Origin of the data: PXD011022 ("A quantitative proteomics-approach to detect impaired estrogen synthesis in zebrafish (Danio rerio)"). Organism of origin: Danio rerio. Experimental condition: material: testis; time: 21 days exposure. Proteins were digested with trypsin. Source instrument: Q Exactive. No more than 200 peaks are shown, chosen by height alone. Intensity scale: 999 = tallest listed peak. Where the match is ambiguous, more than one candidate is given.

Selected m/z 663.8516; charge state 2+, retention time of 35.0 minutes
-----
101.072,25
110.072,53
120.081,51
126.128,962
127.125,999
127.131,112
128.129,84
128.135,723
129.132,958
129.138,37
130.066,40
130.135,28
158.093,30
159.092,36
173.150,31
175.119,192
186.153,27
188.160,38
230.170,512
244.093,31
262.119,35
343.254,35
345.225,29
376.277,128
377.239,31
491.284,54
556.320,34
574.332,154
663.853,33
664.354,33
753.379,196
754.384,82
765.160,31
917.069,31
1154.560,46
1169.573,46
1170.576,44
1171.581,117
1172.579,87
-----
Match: (tmt)-FNFDQTAVR 0.99
Mods: a TMT 6/10/11-plex tag on the N-terminus
Error: -3.3 ppm
Backbone bonds with an ion: 5 of 8
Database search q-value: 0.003
From protein: Dipeptidyl peptidase 3 (dpp3, Q6DI20)
Residues: 469-477
Species: Danio rerio
Residues whose order the peaks leave open: F3-D4, Q5-T6, A7-V8
Labelled peaks:
  101.07 imm Q
  120.08 imm F
  126.13 reporter
  127.13 reporter
  127.13 reporter
  128.13 reporter
  128.14 reporter
  129.13 reporter
  129.14 reporter
  130.14 reporter
  158.09 y(1)-NH3+
  175.12 y(1)+
  230.17 whole tag
  345.23 y(3)+
  377.24 b(1)+
  491.28 b(2)+
  556.32 y(5)-H2O+
  574.33 y(5)+
  663.85 p++
  664.35 p++ isotope
  753.38 b(4)+
  754.38 b(4)+ isotope